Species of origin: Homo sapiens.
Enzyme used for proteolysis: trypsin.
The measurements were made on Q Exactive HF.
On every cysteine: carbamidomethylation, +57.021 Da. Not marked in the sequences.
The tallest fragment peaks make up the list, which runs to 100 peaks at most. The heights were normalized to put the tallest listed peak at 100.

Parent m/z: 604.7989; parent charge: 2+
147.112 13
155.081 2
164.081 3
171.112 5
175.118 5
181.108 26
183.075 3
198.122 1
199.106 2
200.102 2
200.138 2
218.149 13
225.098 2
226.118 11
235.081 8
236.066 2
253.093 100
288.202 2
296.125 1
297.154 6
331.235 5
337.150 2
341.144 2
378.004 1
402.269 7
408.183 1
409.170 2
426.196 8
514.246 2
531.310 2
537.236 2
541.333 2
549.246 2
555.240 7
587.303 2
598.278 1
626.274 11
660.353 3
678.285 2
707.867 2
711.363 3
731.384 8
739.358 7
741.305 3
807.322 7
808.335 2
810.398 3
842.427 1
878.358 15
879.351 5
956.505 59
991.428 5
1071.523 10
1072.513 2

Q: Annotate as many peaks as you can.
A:
y1: 147.112
PQ-CO internal: 198.122
QA internal: 200.102
y2-H2O: 200.138
y2: 218.149
a2: 225.098
PQ internal: 226.118
b2-H2O: 235.081
b2: 253.093
PQA internal: 297.154
y3: 331.235
DPQ internal: 341.144
y4: 402.269
PQAE internal: 426.196
y5: 531.310
b5: 549.246
PQAEE internal: 555.240
PQAEEA internal: 626.274
y6: 660.353
b6: 678.285
y7: 731.384
b7: 807.322
y8-NH3: 842.427
b8: 878.358
y9: 956.505
y10: 1071.523

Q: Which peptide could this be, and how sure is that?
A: HDPQAEEALAK
Reliability: 99%
Other contenders: none

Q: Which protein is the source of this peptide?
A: Cohesin subunit SA-1 (STAG1, Q8WVM7), residues 443 to 453.